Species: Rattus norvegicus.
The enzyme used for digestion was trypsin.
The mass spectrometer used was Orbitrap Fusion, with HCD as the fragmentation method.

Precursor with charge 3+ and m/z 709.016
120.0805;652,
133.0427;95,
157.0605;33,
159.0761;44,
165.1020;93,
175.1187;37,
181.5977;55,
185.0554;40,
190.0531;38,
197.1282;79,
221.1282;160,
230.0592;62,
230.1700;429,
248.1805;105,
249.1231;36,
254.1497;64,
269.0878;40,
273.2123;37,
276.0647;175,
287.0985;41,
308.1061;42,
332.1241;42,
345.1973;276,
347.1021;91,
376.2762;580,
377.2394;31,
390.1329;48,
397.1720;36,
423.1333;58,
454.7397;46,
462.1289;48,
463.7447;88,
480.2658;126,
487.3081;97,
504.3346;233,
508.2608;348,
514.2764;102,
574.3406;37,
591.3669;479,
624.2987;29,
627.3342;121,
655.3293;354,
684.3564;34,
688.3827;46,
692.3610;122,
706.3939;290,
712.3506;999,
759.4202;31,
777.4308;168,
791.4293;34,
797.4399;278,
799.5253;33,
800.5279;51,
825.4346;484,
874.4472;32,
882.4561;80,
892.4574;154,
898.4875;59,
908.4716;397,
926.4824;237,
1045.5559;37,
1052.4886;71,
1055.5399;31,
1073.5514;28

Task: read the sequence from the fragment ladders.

The precursor's neutral mass is 2124.026 Da, given m/z 709.016 and charge 3+.

The y ladder begins at 19.018 (water plus a proton) and is read from the C-terminus:
y1 376.2762: +357.2584 = K(+229.16)
y2 504.3346: +128.0584 = Q
y3 591.3669: +87.0323 = S
y4 706.3939: +115.0270 = D
y5 777.4308: +71.0369 = A
y6 892.4574: +115.0266 = D
y7 1052.4886: +160.0312 = C(+57.02)
What remains between the final y ion and the whole peptide (MH+)? 1072.54 = an unresolved gap

Series: b; read from: N-terminus; start: a proton (1.007):
b1 345.1973: +344.1900 = D with the terminal +229.16
b2 508.2608: +163.0635 = Y
b3 655.3293: +147.0685 = F
b4 712.3506: +57.0213 = G
b5 825.4346: +113.0840 = L/I
b6 926.4824: +101.0478 = T
b7 1073.5514: +147.0690 = F

The peptide comes out as (+229.16)-DYFGLTFC(+57.02)DADSQK(+229.16), calculated mass 2124.024 Da. The masses do not tell L from I, so that choice is not read from the ladders.

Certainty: confident, 99%
Peak annotations: 120.08 = imm F, 133.04 = imm C(cam), 221.13 = TF-28 internal, 230.17 = intact tag, 249.12 = TF internal, 276.06 = C(+57.02)D internal, 308.11 = FC(+57.02) internal, 345.20 = b1, 347.10 = C(+57.02)DA internal, 376.28 = y1, 423.13 = FC(+57.02)D internal, 462.13 = C(+57.02)DAD internal, 480.27 = a2, 487.31 = y2-17, 504.33 = y2, 508.26 = b2, 574.34 = y3-17, 591.37 = y3, 627.33 = a3, 655.33 = b3, 684.36 = a4, 688.38 = y4-18, 706.39 = y4, 712.35 = b4, 759.42 = y5-18, 777.43 = y5, 797.44 = a5, 825.43 = b5, 874.45 = y6-18, 892.46 = y6, 898.49 = a6, 908.47 = b6-18, 926.48 = b6, 1045.56 = a7, 1052.49 = y7, 1055.54 = b7-18, 1073.55 = b7